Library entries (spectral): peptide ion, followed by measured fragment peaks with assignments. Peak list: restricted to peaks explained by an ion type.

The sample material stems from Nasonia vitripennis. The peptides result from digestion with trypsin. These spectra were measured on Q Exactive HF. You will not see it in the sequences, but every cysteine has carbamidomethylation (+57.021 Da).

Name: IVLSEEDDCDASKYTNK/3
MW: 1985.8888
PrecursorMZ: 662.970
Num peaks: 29
147.112 17 y1
173.128 9 internal-LS-CO
183.113 5 internal-LS-H2O
185.165 100 a2
189.086 5 internal-SE-CO
201.123 7 internal-LS
213.159 62 b2
217.081 11 internal-SE
261.156 15 y2
362.202 14 y3
525.268 10 y4
601.263 6 y10++
653.349 5 y5
658.770 11 y11++
714.290 6 y12-H2O++
723.294 11 y12++
740.391 6 y6
779.302 11 y13-NH3++
787.811 17 y13++
811.422 11 y7
831.332 36 y14++
878.862 6 y15-H2O++
887.869 39 y15++
926.468 8 y8
937.400 5 y16++
1086.487 14 y9
1201.516 6 y10
1316.540 10 y11
1445.587 6 y12
Posterior probability: 99%